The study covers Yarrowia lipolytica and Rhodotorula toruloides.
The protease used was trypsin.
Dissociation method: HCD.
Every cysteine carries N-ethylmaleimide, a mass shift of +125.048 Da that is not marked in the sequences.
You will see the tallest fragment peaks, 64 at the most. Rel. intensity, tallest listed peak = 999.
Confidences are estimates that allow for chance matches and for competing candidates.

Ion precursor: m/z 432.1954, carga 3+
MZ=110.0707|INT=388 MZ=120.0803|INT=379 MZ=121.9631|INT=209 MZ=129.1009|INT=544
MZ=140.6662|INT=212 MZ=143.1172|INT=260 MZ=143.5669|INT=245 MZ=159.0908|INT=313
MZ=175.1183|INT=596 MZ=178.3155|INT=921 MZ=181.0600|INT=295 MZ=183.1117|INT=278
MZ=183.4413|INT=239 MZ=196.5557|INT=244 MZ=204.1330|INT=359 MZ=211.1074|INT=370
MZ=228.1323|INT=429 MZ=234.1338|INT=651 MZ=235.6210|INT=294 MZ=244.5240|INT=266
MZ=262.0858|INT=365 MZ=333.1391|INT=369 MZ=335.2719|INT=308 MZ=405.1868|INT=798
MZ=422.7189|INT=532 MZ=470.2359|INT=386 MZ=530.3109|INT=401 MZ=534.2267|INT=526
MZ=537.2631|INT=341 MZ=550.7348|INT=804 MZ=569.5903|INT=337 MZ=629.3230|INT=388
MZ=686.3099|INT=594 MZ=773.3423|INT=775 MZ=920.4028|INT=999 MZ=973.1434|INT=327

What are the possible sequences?
LNM[Oxidation]FSTDHEGK (very high)

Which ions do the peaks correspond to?
204.1330 is y2+; 470.2359 is y4+; 235.6210 is y4++; 686.3099 is y6+; 773.3423 is y7+; 920.4028 is y8+; 534.2267 is y9++; 228.1323 is b2+; 129.1009 is y1-H2O+; 211.1074 is b2-NH3+; 110.0707 is imm H; 120.0803 is imm F

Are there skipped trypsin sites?
Zero.

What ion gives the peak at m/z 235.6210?
It is y4++ at m/z 235.6210: the last 4 residues (HEGK), charge 2+.

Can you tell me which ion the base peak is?
m/z 920.4028 is identified as y8+, representing the last 8 residues (FSTDHEGK), charge 1+.